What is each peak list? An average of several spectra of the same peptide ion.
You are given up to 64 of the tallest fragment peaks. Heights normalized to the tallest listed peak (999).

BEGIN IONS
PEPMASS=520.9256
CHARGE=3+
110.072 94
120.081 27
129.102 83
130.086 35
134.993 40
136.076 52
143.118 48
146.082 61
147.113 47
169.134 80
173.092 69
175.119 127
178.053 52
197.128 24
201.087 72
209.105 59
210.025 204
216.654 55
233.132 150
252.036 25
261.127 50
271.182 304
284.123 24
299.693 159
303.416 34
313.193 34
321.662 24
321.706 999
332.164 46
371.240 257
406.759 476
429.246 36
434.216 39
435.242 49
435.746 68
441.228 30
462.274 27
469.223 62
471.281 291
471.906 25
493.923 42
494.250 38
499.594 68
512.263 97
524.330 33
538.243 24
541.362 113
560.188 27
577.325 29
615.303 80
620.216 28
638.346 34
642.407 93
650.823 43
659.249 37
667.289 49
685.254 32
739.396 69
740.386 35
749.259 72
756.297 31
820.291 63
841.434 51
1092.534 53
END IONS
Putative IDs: {"M[Oxidation]LAHC[Trioxidation]EAVTPIRR": 0.99}
PTMs: oxidation on M1 and trioxidation on C5
Chemical formula: C63H109N21O21S2
Cleavages seen: 10 of 12
Taxon: Escherichia coli
Order taken from the database: P10-R12
Interpreted peaks: 110.072 [H immonium]; 173.092 [int EA-CO]; 175.119 [y1]; 197.128 [b2-CH4SO]; 201.087 [int EA]; 209.105 [int AH]; 233.132 [a2]; 261.127 [b2]; 271.182 [y4 2+]; 313.193 [y5-NH3 2+]; 321.706 [y5 2+]; 332.164 [b3]; 371.240 [y6 2+]; 406.759 [y7 2+]; 434.216 [y11 3+]; 441.228 [a4]; 462.274 [y8-H2O 2+]; 469.223 [b4]; 471.281 [y8 2+]; 471.906 [y12 3+]; 499.594 [p-CH4SO 3+]; 524.330 [y4-NH3]; 541.362 [y4]; 615.303 [y10 2+]; 620.216 [b5]; 642.407 [y5]; 650.823 [y11 2+]; 685.254 [b6-CH4SO]; 749.259 [b6]; 756.297 [b7-CH4SO]; 820.291 [b7]

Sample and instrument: Sample from Escherichia coli. Ions fragmented via HCD.